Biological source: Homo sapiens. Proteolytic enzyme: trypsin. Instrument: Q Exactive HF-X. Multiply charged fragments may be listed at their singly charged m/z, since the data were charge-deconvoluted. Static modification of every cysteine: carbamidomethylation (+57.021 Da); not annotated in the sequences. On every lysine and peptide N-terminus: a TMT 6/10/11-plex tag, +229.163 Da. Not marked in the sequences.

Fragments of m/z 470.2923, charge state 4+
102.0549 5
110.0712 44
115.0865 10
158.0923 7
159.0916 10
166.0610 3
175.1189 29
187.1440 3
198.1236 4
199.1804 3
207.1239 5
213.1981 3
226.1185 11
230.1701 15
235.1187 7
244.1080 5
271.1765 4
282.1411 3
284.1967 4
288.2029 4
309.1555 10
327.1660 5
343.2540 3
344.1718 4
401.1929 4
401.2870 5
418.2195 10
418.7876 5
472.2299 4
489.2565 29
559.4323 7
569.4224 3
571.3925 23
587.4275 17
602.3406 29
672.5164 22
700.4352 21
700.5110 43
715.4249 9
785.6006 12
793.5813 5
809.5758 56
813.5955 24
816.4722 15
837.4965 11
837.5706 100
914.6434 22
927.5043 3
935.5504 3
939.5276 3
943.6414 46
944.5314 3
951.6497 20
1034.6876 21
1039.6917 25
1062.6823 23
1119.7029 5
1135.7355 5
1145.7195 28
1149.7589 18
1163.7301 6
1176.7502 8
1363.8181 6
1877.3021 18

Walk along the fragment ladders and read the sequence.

The precursor sits at m/z 470.2923 with charge 4+, so the neutral mass is 1877.140 Da.

We read the y series from the C-terminus, starting from water plus a proton (19.018):
y1 175.1189: +156.1011 = R
y3 418.2195: +243.1006 = a gap (could be D + Q, or E + N, or G + W, in either order)
y4 489.2565: +71.0370 = A
y5 602.3406: +113.0841 = L/I
y6 715.4249: +113.0843 = L/I
y7 816.4722: +101.0473 = T
y8 944.5314: +128.0592 = Q
From the last y ion up to MH+: 933.62 = an unread stretch

Reading the b ions from the N-terminus, with a proton (1.007) as the start:
b1 587.4275: +586.4202 = K(+229.16) with the terminal +229.16
b2 700.5110: +113.0835 = L/I
b3 837.5706: +137.0596 = H
b5 1062.6823: +225.1117 = a gap (could be P + Q, in either order)
b6 1163.7301: +101.0478 = T

The complement of y 944.5314 lies 97.05 from b 837.5706: P

The steps fix KLHPQTLLA[gap 243.1006]R, where a mass stands for residues that they leave open. Leu and Ile weigh the same, so both are written L.

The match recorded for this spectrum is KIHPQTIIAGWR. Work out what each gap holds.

243.1006: GW, 243.101 by calculation
Whole peptide: calculated 1877.141 Da, measured 1877.140.

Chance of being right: 99%
Ions assigned: 175.1189 (y1) | 418.2195 (y3) | 489.2565 (y4) | 602.3406 (y5) | 715.4249 (y6) | 816.4722 (y7) | 944.5314 (y8) | 587.4275 (b1) | 700.5110 (b2) | 837.5706 (b3) | 1062.6823 (b5) | 1163.7301 (b6) | 158.0923 (y1-NH3) | 344.1718 (y2-NH3) | 401.1929 (y3-NH3) | 472.2299 (y4-NH3) | 927.5043 (y8-NH3) | 1145.7195 (b6-H2O) | 559.4323 (a1) | 672.5164 (a2) | 809.5758 (a3) | 1034.6876 (a5) | 1135.7355 (a6) | 198.1236 (PQ-CO internal) | 207.1239 (HP-CO internal) | 226.1185 (PQ internal) | 235.1187 (HP internal) | 244.1080 (GW internal) | 309.1555 (PQT-H2O internal) | 327.1660 (PQT internal) | 110.0712 (Imm-H) | 159.0916 (Imm-W) | 230.1701 (intact tag)